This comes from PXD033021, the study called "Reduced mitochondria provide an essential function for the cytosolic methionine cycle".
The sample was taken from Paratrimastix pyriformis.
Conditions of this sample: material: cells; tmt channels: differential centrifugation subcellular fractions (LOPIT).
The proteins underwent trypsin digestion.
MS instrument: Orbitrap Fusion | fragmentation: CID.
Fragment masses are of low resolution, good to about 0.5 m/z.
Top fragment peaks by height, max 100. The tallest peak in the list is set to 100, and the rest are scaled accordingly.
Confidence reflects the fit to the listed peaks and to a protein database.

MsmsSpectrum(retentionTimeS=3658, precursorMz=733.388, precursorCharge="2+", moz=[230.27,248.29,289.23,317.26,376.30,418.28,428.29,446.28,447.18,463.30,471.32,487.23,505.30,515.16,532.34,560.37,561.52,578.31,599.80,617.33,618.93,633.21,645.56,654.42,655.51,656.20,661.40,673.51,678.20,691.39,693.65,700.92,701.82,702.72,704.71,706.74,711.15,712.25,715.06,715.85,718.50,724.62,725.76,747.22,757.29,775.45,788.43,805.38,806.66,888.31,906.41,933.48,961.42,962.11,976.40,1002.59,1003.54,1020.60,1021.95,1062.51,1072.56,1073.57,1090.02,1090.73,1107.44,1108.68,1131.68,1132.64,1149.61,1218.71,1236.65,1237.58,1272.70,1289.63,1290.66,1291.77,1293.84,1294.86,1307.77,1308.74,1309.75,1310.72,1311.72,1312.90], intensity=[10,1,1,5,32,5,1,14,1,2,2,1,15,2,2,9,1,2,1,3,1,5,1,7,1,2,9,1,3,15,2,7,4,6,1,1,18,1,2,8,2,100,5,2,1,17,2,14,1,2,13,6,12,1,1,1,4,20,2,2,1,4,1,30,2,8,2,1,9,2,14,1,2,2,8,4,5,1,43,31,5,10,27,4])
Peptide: (tmt)-SENTNWEK(tmt), 99%
Modified residues: a TMT 6/10/11-plex tag on the N-terminus and a TMT 6/10/11-plex tag on K8
Elemental formula: C58[13C]8H102N14[15N]2O21
Theoretical neutral mass: 1464.7615 Da
Share of listed intensity explained: 54%
Cleavages seen: 7 of 7
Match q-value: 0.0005
Protein: Rab5-interacting protein (PAPYR_9236, A0ABQ8U8U9)
Order not shown by the fragments: none
Peak labels: 376.30 is y1; 505.30 is y2; 691.39 is y3; 805.38 is y4; 906.41 is y5; 1020.60 is y6; 1149.61 is y7; 317.26 is b1; 446.28 is b2; 560.37 is b3; 661.40 is b4; 775.45 is b5; 961.42 is b6; 1090.73 is b7; 788.43 is y4-NH3; 1003.54 is y6-NH3; 1131.68 is y7-H2O; 1073.57 is b7-NH3; 418.28 is a2; 933.48 is a6; 724.62 is prec-H2O^2; 447.18 is b2 iso1; 561.52 is b3 iso1